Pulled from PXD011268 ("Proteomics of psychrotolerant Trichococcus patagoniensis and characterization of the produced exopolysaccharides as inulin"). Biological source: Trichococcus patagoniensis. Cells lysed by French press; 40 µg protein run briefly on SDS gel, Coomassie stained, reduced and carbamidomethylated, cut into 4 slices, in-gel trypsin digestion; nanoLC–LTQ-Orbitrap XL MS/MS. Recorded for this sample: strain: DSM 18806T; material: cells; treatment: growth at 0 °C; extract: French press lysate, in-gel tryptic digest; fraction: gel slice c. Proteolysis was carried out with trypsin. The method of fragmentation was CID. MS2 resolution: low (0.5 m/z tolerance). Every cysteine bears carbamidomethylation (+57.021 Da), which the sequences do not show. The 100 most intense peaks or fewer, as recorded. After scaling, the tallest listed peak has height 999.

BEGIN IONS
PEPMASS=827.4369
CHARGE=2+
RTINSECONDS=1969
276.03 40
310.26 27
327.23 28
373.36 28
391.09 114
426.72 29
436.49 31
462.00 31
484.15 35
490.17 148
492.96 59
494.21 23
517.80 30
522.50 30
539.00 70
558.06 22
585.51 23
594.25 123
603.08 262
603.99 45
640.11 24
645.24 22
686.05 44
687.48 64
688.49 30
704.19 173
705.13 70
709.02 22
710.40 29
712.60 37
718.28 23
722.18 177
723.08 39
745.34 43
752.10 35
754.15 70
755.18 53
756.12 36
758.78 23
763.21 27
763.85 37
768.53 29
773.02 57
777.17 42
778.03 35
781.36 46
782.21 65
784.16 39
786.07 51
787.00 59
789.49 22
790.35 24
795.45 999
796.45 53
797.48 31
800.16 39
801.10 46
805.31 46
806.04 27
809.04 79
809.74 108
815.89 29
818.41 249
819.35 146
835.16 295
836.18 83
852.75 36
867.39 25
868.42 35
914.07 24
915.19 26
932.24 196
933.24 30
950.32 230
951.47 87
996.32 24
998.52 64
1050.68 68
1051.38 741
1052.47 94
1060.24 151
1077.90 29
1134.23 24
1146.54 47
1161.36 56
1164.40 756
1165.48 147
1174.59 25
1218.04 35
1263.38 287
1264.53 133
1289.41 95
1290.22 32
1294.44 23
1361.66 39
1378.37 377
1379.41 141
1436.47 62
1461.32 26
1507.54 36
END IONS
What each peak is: y5 = 492.96 | y6 = 594.25 | y7 = 722.18 | y8 = 835.16 | y9 = 950.32 | y10 = 1051.38 | y11 = 1164.40 | y12 = 1263.38 | y13 = 1378.37 | b2 = 276.03 | b3 = 391.09 | b4 = 490.17 | b5 = 603.08 | b6 = 704.19 | b8 = 932.24 | b9 = 1060.24 | b10 = 1161.36 | b12 = 1289.41 | b13 = 1436.47 | b14 = 1507.54 | b6-H2O = 686.05 | b7-H2O = 801.10 | b8-NH3 = 915.19 | a4 = 462.00 | precursor-H2O++ = 818.41 | b5 isotope = 603.99 | y7 isotope = 723.08 | y8 isotope = 836.18 | y9 isotope = 951.47 | y10 isotope = 1052.47 | y11 isotope = 1165.48 | y12 isotope = 1264.53 | b12 isotope = 1290.22 | y13 isotope = 1379.41
Sequence: M[Oxidation]KDVLTDIQTGAFAK
Match probability: 99%
Modifications: oxidation on M1
Molecular formula: C72H120N18O24S
Mass error: +9.0 ppm
Bond coverage: 12 of 14
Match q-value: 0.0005
Source protein: Ketol-acid reductoisomerase (NADP(+)) (ilvC, A0A2T5IKW6)
Residues: 274-288
Protein's organism: Trichococcus patagoniensis
Observed mass: 1652.859 Da